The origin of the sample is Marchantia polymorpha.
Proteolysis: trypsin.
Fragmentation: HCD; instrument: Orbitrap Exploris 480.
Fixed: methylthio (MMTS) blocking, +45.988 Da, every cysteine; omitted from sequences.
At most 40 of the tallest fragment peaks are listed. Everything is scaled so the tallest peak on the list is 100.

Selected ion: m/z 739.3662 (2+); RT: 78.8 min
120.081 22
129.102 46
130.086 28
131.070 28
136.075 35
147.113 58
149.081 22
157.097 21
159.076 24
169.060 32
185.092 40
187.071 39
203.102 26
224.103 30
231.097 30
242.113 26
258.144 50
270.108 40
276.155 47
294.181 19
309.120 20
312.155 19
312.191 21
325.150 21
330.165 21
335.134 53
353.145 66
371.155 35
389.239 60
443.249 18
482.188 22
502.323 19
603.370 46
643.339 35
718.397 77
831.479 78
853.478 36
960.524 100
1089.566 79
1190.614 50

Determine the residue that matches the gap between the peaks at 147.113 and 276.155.
Peak-to-peak difference 129.042; matches glutamate (E), residue mass 129.043.

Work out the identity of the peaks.
y1+	147.11
y2+	276.16
y3+	389.24
y4+	502.32
y5+	603.37
y6+	718.40
y7+	831.48
y8+	960.52
y9+	1089.57
y10+	1190.61
b2+	187.07
y1-H2O+	129.10
y1-NH3+	130.09
y2-H2O+	258.14
b2-H2O+	169.06
b3-H2O+	270.11
b4-H2O+	371.16
a2+	159.08
int(TT-H2O)	185.09
int(TT)	203.10
int(TE)	231.10
int(LDT-H2O)	312.16
int(LDT)	330.17
int(LDTI)	443.25

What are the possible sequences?
EGTTEELDTIIEK
Chance of being right: 0.99
Other possibilities: none found